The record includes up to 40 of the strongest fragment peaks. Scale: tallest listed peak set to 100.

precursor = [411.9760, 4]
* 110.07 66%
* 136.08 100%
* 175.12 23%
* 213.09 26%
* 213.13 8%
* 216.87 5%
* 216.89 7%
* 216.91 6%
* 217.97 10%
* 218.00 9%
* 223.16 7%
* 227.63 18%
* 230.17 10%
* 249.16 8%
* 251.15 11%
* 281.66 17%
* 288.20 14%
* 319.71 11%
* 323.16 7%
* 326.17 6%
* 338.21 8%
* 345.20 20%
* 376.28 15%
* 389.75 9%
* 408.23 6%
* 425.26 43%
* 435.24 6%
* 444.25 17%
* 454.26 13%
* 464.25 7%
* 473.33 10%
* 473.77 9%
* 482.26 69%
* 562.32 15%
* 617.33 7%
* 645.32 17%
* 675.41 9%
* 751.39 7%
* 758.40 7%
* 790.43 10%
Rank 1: [+229.1629]-DHYLPDLHHIR
How sure: 99%
Precursor mass error: +0.8 ppm; Share of listed intensity explained: 81%; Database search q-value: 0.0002; From protein: Laminin subunit alpha-5 (Lama5, F1MAN8); Location: 869-879; Species: Rattus norvegicus; Residues the ladder does not order: none
Marked peaks: y1 (175.12) | y2 (288.20) | y3 (425.26) | y3++ (213.13) | y4 (562.32) | y4++ (281.66) | y5 (675.41) | y5++ (338.21) | y6 (790.43) | y7++ (444.25) | b1 (345.20) | b2 (482.26) | b3 (645.32) | b3++ (323.16) | b4 (758.40) | y3-NH3 (408.23) | b2-H2O (464.25) | a2 (454.26) | a3 (617.33) | int(PD) (213.09) | int(LH-CO) (223.16) | int(LH) (251.15) | int(LPD) (326.17) | immonium H (110.07) | immonium Y (136.08) | tag ion (230.17)

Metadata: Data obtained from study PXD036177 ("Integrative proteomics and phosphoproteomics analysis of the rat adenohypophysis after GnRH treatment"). Sample source (organism): Rattus norvegicus. Sample details: material: adenohypophysis; multiplexed conditions: negative control and GnRH (gonadorelin) treated. The digesting enzyme was trypsin. Instrument = Q Exactive HF; fragmentation = HCD.